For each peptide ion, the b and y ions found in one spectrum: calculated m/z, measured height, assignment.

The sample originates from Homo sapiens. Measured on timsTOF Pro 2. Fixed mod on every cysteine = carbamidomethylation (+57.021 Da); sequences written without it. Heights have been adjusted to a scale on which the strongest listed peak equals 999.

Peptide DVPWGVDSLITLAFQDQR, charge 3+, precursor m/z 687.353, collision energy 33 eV
303.178: 382 y2+
347.169: 285 y5++
418.204: 153 y3+
546.263: 184 y4+
555.256: 296 b5+
693.331: 999 y5+
764.369: 520 y6+
769.352: 204 b7+
856.384: 158 b8+
877.453: 51 y7+
923.478: 56 y16++
969.468: 240 b9+
978.500: 138 y8+
1082.552: 56 b10+
1091.584: 219 y9+
1406.727: 173 y12+

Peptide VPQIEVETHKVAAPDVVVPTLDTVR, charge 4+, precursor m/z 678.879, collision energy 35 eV
274.187: 500 y2+
325.187: 206 b3+
375.235: 999 y3+
401.227: 373 y7++
438.271: 325 b4+
450.761: 420 y8++
490.262: 317 y4+
567.314: 79 b5+
603.346: 547 y5+
630.851: 103 b11++
666.370: 516 b12++
666.382: 404 b6+
691.388: 254 y13++
701.888: 198 b13++
704.394: 738 y6+
795.425: 404 b7+
801.446: 936 y7+
807.928: 579 b15++
857.462: 214 b16++
900.515: 507 y8+
906.996: 254 b17++
999.583: 214 y9+
1033.531: 619 b9+
1402.769: 285 b13+

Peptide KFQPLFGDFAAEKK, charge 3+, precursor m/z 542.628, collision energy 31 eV
404.229: 408 b3+
404.250: 416 y3+
409.732: 549 b7++
433.224: 241 y8++
467.245: 616 b8++
475.287: 999 y4+
501.282: 92 b4+
546.325: 841 y5+
611.827: 183 y11++
614.366: 425 b5+
693.393: 266 y6+
761.434: 366 b6+
808.420: 350 y7+
818.456: 208 b7+
865.441: 441 y8+
933.483: 83 b8+
1012.510: 216 y9+
1080.551: 233 b9+
1222.647: 408 y11+

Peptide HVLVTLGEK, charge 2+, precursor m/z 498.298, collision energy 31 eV
237.135: 430 b2+
276.155: 145 y2+
333.177: 645 y3+
350.219: 493 b3+
446.261: 788 y4+
449.287: 275 b4+
547.309: 999 y5+
550.335: 290 b5+
646.377: 329 y6+
663.419: 231 b6+
720.440: 120 b7+
759.461: 837 y7+
849.483: 152 b8+
858.529: 277 y8+

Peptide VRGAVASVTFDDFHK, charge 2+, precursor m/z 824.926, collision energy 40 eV
431.240: 999 y3+
546.267: 317 y4+
641.373: 461 b7+
740.441: 259 b8+
808.362: 230 y6+
841.489: 547 b9+
1103.584: 106 b11+
1218.611: 500 b12+
1365.680: 96 b13+
1393.675: 106 y13+

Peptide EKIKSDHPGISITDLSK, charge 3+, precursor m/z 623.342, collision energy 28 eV
347.229: 999 y3+
419.725: 657 b7++
462.256: 204 y4+
515.793: 490 y10++
553.304: 444 b10++
563.304: 102 y5+
749.399: 379 y14++
761.399: 231 b14++
763.420: 102 y7+
838.442: 185 b7+
876.504: 92 y8+
933.525: 92 y9+
1030.578: 296 y10+

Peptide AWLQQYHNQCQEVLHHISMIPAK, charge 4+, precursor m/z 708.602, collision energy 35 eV
258.124: 276 b2+
315.203: 723 y3+
371.208: 333 b3+
428.287: 562 y4+
464.227: 999 b7++
499.266: 494 b4+
517.284: 873 y9++
573.826: 264 y10++
627.325: 138 b5+
646.359: 115 y6+
759.443: 149 y7+
831.926: 586 y14++
896.502: 138 y8+
899.920: 126 b14++
952.977: 551 y16++
1033.561: 126 y9+
1103.038: 276 y18++
1146.645: 287 y10+
1380.678: 115 y22++